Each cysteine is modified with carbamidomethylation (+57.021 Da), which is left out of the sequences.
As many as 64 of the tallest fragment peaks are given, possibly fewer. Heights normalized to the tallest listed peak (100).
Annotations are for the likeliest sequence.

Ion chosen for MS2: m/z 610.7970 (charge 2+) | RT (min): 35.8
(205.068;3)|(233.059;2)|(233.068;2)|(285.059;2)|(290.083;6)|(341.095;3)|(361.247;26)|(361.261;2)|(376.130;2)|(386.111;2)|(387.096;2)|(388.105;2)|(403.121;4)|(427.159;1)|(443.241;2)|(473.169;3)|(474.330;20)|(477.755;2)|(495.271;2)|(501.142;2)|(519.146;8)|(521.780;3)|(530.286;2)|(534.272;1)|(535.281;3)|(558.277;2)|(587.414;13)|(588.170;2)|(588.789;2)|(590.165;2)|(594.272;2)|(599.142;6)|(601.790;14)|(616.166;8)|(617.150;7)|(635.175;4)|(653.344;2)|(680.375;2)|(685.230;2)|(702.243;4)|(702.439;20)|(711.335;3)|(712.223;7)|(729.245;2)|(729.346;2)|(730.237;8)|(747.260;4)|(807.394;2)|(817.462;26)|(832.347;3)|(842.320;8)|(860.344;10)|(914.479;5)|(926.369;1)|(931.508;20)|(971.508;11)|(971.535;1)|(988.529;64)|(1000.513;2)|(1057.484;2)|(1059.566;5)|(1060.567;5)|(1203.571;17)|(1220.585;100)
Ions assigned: no assignments
Peptide matches: unknown

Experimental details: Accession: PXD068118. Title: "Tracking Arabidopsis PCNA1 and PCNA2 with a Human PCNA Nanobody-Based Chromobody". Derived from Arabidopsis thaliana. Recorded for this sample: material: flower buds; genotype: pPCNA1-PCNA1-TagRFP expressing; treatment: pull-down with RFP-Trap; extract: formaldehyde cross-linked RFP-Trap immunoprecipitate. The digestion used trypsin. Measured on timsTOF Pro 2.